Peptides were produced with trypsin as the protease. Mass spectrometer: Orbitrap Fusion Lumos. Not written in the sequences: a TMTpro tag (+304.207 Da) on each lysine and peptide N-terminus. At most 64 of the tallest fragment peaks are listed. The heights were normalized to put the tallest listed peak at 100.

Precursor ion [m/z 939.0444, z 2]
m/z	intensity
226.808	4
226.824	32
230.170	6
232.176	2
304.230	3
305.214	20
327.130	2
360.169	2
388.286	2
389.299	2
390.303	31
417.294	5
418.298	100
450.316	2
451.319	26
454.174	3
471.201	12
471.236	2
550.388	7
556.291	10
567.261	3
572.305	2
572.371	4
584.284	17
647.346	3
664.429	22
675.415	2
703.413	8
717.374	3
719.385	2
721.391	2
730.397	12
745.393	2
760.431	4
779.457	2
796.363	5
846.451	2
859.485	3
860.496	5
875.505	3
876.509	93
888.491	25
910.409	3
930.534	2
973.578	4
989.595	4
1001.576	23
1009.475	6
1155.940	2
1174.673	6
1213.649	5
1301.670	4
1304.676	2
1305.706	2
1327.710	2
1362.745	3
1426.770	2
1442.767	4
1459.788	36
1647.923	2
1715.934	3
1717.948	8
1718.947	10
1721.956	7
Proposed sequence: LPGMGQIPDNVK
Reliability: secure
Competing matches: none close
Calculated mass: 1876.0737 Da
Matched intensity: 77%
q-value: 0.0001
Measured neutral mass: 1876.074 Da
Ion assignments:
305.214,whole tag
327.130,internal PDN
390.303,a1
418.298,b1
451.319,y1
471.201,internal PGMGQ
550.388,y2
572.371,b3
584.284,internal PGMGQI
664.429,y3
675.415,a4
703.413,b4
721.391,y11-H2O 2+
730.397,y11 2+
760.431,b5
779.457,y4
859.485,y5-NH3
860.496,a6
876.509,y5
888.491,b6
930.534,precursor-NH3 2+
973.578,a7
989.595,y6
1001.576,b7
1174.673,y8
1213.649,b9
1305.706,y9
1327.710,b10
1362.745,y10
1426.770,b11
1442.767,y11-NH3
1459.788,y11